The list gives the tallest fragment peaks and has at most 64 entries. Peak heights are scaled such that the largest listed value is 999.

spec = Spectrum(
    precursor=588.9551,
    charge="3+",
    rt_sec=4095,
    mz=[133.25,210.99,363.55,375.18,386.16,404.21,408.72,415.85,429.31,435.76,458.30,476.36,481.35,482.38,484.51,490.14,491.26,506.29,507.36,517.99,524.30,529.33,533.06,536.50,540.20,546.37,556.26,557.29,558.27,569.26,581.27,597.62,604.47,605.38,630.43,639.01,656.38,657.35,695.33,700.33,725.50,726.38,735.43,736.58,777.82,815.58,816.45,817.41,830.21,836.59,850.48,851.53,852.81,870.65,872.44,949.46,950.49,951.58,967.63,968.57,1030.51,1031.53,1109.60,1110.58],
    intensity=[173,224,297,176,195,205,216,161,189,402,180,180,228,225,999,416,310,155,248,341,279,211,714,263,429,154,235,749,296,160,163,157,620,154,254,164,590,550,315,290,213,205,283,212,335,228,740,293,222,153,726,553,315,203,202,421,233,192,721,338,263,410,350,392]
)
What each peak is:
y3-H2O	386.16
y3	404.21
b7^2	408.72
b4 or b8^2	458.30
a5	529.33
b5	557.29
b5 iso1	558.27
b10^2	581.27
y5	604.47
y5 iso1	605.38
b6	656.38
y6	735.43
b7	816.45
b7 iso1	817.41
y7	850.48
y8	949.46
y8 iso1	950.49
b9	1030.51
y9	1109.60
Candidate: KDVDVVC(cam)VDMSIEQK
Chance of being right: 0.99
Other possibilities: none close
Theoretical neutral mass: 1763.8434 Da
Explained intensity: 34%
Cleavages seen: 7 of 14
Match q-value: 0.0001
Source protein: Transcription termination factor 1 (TTF1, Q15361)
Residues: 121-135
Species: Homo sapiens

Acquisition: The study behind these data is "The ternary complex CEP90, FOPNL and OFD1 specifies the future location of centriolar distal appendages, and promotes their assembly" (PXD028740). Sample source (organism): Homo sapiens. The sample: strain: HEK293 Flp-In T-REx; material: centrosome-nucleus complexes; extract: streptavidin pull-down (BioID). Proteolysis: trypsin. Instrument and fragmentation method: Orbitrap Fusion, CID. Low-resolution MS/MS; allow 0.5 m/z on fragment masses.